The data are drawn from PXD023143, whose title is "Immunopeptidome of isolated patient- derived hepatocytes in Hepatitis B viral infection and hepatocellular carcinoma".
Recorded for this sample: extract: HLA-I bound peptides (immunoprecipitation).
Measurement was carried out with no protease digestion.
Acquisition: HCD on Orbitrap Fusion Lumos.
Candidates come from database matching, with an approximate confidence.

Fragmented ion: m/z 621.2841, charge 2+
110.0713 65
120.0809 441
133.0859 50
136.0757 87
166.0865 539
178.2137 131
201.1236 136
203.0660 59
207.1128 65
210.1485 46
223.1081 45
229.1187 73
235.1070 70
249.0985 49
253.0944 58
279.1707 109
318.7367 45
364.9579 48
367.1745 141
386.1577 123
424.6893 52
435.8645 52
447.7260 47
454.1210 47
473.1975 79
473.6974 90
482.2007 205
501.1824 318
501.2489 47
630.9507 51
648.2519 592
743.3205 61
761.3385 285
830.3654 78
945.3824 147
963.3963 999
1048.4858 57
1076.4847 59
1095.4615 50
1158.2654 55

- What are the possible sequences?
  [-17.0265]-QHHDFLSDLF - 99%

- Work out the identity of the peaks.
  - y1+ +F, 166.0865
- y2+ +L, 279.1707
- b2+ +[-17.0265]-QH, 249.0985
- b3+ +H, 386.1577
- b4+ +D, 501.1824
- b5+ +F, 648.2519
- b6+ +L, 761.3385
- b7++ +S, 424.6893
- b8+ +D, 963.3963
- b8++, 482.2007
- b9+ +L, 1076.4847
- b6-H2O+, 743.3205
- b7-H2O+, 830.3654
- b8-H2O+, 945.3824
- b8-H2O++, 473.1975
- a9+, 1048.4858
- int. LS, 201.1236
- int. SD, 203.0660
- int. DL, 229.1187
- int. HD, 253.0944
- imm. H, 110.0713
- imm. F, 120.0809
- b8-H2O++ isotope, 473.6974

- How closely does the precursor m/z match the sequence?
  Expected m/z 621.2829; deviation +1.9 ppm.

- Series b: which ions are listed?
  b2, b3, b4, b5, b6, b7, b8 and b9.

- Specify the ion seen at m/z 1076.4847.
  The peak at m/z 1076.4847 comes from b9+, that is, the first 9 residues (QHHDFLSDL), charge 1+.